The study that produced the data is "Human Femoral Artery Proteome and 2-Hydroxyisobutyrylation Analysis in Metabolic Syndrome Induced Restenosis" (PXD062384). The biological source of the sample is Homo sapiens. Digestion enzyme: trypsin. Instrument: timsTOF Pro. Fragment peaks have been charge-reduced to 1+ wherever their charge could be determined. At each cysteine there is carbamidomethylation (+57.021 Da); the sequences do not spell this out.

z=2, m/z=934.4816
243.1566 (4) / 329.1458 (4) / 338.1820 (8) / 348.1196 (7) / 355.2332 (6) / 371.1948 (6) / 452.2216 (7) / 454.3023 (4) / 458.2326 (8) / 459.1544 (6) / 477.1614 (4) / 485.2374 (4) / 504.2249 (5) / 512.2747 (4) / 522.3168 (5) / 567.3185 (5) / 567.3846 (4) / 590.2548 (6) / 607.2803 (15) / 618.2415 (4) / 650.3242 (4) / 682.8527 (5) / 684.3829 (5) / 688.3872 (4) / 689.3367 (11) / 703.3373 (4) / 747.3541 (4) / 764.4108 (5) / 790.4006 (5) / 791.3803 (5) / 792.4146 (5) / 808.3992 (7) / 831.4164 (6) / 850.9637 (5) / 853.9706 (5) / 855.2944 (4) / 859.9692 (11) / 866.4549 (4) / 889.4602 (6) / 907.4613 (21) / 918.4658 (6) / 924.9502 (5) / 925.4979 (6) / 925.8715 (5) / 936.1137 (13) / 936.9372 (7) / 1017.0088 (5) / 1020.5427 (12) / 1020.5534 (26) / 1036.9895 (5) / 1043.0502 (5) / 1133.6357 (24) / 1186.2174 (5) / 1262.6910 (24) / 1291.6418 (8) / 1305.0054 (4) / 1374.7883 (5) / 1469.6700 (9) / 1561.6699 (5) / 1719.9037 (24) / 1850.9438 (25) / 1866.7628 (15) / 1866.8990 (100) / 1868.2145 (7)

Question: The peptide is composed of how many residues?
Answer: Its length is 17 residues.

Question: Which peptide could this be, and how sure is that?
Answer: {"SHINPTGTVLLQLENTM": "99%"}

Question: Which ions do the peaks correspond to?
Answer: 1133.6357 b(11), 907.4613 b(9), 607.2803 y(5), 1020.5427 b(10), 859.9692 b(16)²⁺, 689.3367 b(7)-H2O, 338.1820 b(3), 452.2216 b(4), 808.3992 b(8), 348.1196 y(3)-NH3, 889.4602 b(9)-H2O, 371.1948 internal QLE, 355.2332 internal LLQ, 590.2548 y(5)-NH3, 567.3185 b(11)²⁺, 850.9637 b(16)-H2O²⁺, 1374.7883 b(13), 791.3803 b(8)-NH3, 477.1614 y(4)-NH3, 650.3242 b(6), 485.2374 internal QLEN, 454.3023 internal VLLQ

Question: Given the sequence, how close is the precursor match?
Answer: Using the theoretical m/z of 934.4828, one obtains an error of -1.2 ppm.

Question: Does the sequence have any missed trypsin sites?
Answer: No, none.